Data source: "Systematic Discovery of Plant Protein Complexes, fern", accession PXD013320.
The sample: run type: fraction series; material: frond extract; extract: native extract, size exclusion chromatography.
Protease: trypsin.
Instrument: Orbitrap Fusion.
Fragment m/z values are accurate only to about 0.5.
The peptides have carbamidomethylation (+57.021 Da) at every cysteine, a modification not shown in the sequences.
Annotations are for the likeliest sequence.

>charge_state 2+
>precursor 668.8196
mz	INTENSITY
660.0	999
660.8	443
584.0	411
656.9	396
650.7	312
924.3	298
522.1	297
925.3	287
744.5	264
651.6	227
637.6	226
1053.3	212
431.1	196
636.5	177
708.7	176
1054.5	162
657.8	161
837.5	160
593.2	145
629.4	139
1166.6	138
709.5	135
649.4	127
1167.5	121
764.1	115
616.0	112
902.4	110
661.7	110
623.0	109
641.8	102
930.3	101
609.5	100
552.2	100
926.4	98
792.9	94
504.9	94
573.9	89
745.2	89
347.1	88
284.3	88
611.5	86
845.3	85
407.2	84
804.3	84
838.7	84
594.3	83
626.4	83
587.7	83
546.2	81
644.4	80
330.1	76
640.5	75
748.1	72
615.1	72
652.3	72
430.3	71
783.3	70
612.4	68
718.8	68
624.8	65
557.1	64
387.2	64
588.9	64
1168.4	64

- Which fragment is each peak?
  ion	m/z
y3	407.2
y4	522.1
y5	593.2
y7	837.5
y8	924.3
y9	1053.3
y10	1166.6
y10++	584.0
b3	284.3
b6	629.4
b7	744.5
b9	930.3
p-H2O++	660.0
y9 isotope	1054.5
y10 isotope	1167.5

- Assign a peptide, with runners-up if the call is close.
  AVLESEDADLM(+15.99)K
P(correct): 99%

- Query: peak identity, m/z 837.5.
  Ion: y7. m/z: 837.5. Corresponds to the last 7 residues (EDADLMK), charge 1+.

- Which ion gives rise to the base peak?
  m/z 660.0 is assigned as p-H2O++, that is, the whole peptide after loss of water.